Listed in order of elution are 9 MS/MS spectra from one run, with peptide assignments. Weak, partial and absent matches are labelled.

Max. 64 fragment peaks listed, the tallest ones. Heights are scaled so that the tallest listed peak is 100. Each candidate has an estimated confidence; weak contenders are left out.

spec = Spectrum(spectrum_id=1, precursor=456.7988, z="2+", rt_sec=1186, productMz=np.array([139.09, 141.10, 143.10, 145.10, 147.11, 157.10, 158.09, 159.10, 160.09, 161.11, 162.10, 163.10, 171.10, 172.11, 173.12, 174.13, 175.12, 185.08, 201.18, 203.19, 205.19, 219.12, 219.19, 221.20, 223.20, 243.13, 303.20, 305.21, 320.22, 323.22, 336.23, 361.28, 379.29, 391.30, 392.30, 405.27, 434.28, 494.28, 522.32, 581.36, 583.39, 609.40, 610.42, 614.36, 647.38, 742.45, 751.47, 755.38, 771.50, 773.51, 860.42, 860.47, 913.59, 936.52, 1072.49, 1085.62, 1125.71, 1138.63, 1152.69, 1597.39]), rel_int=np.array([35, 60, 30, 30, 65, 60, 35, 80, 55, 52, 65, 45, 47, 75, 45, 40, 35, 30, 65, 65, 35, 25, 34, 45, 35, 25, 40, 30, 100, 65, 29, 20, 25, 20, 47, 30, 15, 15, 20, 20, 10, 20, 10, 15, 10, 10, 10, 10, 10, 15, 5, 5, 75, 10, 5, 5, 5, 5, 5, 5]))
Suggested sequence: no reliable match
Neutral mass: 911.583 Da

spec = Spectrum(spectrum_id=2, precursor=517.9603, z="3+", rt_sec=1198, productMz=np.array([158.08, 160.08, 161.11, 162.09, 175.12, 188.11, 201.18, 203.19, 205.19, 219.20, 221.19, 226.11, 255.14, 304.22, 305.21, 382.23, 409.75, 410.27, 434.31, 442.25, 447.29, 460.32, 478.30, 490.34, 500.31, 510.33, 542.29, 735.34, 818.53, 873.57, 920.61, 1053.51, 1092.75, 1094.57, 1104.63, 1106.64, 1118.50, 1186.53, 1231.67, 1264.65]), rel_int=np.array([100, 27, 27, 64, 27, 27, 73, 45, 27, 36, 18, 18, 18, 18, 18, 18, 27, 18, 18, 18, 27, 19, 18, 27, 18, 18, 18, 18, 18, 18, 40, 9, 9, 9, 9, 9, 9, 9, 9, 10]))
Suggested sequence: not identified
Neutral mass: 1550.859 Da

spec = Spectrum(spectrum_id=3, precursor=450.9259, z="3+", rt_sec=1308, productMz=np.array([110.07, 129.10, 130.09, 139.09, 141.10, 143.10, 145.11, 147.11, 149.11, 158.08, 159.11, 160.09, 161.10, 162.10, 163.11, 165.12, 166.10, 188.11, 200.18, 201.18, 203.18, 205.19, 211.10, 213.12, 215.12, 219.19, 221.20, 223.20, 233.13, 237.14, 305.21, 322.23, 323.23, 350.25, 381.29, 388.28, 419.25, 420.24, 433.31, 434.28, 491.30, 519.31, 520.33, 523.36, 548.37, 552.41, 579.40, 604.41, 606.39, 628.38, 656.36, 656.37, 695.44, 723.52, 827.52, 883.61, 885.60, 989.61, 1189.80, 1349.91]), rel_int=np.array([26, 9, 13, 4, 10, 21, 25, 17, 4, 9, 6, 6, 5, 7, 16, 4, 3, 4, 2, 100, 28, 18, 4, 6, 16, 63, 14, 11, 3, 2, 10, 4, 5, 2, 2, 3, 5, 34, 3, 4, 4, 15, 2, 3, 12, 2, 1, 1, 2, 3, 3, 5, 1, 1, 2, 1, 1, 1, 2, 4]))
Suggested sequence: unidentified
Neutral mass: 1349.756 Da

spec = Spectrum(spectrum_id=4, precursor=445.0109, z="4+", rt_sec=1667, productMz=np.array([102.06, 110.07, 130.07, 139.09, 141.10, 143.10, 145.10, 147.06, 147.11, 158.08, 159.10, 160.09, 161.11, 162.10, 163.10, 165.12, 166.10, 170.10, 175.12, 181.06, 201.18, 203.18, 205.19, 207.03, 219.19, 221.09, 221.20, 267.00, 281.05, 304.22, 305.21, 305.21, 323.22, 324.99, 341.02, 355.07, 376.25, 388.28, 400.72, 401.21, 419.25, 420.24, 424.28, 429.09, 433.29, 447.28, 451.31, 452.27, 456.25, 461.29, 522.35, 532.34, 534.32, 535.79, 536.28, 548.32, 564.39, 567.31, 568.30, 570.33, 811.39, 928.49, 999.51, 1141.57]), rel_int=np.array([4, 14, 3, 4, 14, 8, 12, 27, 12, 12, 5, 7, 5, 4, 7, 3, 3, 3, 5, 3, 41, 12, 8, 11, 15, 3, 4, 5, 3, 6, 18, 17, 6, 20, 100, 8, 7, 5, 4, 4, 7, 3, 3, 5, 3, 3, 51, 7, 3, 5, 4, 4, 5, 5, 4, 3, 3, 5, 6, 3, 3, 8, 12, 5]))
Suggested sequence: [+304.2054]-AASHEQAAAALK[+304.2054] as its M+1 isotope, 45%; else anything else, 55%
Neutral mass: 1776.014 Da (M+1 peak)
Peaks accounted for: 451.31 is y1+ | 376.25 is b1+ | 534.32 is b3+ | 400.72 is b5++ | 928.49 is b6+ | 999.51 is b7+ | 535.79 is b8++ | 1141.57 is b9+ | 102.06 is imm E | 110.07 is imm H | 305.21 is cleaved tag

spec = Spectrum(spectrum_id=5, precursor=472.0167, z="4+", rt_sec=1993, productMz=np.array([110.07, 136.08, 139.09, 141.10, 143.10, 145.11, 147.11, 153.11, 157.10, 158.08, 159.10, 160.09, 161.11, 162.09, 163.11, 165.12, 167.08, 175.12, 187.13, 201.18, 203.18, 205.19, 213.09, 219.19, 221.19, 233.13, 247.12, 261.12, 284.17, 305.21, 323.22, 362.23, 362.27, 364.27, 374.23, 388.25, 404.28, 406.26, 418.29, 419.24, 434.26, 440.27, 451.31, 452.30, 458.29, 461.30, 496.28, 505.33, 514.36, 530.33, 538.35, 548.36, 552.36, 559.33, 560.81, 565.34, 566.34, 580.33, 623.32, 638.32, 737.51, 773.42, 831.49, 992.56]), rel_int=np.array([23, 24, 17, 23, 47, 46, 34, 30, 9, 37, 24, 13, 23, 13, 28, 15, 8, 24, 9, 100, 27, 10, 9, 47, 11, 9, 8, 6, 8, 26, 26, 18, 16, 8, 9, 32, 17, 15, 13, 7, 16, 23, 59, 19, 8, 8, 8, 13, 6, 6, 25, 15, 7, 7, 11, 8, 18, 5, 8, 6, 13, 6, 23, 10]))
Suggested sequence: [+304.2054]-RAESMLQQADK[+304.2054], 50%; else anything else, 50%
Neutral mass: 1884.038 Da
Peaks accounted for: 451.31 is y1+ | 566.34 is y2+ | 461.30 is b1+ | 992.56 is b6+ | 560.81 is b7++ | 305.21 is cleaved tag

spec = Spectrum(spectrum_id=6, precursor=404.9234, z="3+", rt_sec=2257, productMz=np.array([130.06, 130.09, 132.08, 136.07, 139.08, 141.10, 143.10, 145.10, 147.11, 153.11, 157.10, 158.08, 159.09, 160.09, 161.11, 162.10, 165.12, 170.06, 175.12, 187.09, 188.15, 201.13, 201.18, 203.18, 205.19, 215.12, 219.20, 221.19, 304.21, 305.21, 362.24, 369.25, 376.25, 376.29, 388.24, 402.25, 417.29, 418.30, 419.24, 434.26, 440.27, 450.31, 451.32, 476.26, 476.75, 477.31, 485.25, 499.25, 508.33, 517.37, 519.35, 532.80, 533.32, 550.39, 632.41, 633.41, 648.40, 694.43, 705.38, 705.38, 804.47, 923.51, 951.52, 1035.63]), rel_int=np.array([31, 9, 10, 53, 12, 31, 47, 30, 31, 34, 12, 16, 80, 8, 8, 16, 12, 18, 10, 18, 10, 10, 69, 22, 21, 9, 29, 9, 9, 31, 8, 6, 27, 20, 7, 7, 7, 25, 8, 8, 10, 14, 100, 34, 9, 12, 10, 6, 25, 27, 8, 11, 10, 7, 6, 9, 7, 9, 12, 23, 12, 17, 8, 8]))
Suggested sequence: not identified
Neutral mass: 1211.748 Da

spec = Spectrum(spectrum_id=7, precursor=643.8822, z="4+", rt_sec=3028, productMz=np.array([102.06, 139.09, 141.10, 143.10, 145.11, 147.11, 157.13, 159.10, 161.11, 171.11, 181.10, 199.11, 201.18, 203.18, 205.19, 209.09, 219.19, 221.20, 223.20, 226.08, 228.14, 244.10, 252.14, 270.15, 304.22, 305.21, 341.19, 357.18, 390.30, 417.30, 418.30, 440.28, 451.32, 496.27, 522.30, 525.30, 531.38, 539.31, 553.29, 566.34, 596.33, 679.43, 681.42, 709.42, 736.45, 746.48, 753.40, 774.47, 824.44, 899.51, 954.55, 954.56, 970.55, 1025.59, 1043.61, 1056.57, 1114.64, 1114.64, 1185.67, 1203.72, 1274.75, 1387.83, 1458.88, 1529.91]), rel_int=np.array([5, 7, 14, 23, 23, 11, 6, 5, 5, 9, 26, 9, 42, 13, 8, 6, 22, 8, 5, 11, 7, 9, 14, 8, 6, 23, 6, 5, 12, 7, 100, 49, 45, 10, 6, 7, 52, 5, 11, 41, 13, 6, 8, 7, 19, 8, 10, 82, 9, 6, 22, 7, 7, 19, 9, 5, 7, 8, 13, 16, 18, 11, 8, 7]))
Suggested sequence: [+304.2054]-LAGEVARSPLK[+304.2054]EFDK[+304.2054], 60%; else anything else, 40%
Neutral mass: 2571.500 Da
Peaks accounted for: 451.32 is y1+ | 566.34 is y2+ | 1274.75 is y5+ | 1387.83 is y6+ | 418.30 is b1+ | 774.47 is b5+ | 1185.67 is b9+ | 824.44 is y4-H2O+ | 390.30 is a1+ | 357.18 is AGEV internal | 709.42 is K[+304.2054]EF internal | 102.06 is imm E | 305.21 is cleaved tag

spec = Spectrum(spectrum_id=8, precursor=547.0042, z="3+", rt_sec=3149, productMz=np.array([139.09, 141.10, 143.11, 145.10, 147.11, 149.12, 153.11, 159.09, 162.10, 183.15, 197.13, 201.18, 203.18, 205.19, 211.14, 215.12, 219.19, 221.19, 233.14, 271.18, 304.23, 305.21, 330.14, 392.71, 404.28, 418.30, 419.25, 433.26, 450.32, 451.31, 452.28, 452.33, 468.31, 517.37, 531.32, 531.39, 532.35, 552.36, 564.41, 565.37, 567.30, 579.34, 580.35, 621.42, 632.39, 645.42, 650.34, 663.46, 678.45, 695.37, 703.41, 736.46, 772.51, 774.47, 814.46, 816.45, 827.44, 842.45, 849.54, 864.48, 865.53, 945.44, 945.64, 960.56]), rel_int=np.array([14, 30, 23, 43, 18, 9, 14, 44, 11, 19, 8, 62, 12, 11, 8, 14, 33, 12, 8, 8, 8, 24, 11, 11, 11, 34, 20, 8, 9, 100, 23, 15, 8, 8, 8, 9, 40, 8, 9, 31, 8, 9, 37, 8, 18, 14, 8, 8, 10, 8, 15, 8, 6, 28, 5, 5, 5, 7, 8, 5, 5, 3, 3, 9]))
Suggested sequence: no confident match
Neutral mass: 1637.991 Da

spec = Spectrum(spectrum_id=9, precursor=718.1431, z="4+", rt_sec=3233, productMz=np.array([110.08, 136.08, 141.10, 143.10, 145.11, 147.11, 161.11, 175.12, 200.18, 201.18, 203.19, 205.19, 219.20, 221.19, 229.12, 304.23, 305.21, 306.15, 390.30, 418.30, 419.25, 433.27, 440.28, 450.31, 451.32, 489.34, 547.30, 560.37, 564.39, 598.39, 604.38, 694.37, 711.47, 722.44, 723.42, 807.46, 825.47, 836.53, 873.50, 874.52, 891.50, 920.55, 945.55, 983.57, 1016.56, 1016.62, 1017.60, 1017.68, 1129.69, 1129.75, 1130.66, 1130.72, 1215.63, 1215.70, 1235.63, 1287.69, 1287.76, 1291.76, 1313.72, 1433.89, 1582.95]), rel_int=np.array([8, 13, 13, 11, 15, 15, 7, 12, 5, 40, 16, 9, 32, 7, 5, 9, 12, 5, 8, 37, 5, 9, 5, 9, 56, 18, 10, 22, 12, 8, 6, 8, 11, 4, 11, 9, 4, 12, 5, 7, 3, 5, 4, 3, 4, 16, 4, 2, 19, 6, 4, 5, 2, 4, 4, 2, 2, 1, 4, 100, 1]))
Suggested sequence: [+304.2054]-QNFLLFDMTTHPLTNNNIK[+304.2054], 85%; else anything else, 15%
Modifications: an iTRAQ 8-plex tag on the N-terminus and an iTRAQ 8-plex tag on K19 | Matched intensity: 17% | Neutral mass: 2868.543 Da
Peaks accounted for: 451.32 is y1+ | 564.39 is y2+ | 433.27 is b1+ | 547.30 is b2+ | 694.37 is b3+ | 807.46 is b4+ | 920.55 is b5+ | 305.21 is cleaved tag

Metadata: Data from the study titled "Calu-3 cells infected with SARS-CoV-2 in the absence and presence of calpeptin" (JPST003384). Species of origin: Homo sapiens. The protease here was trypsin. These spectra were measured on TripleTOF 5600.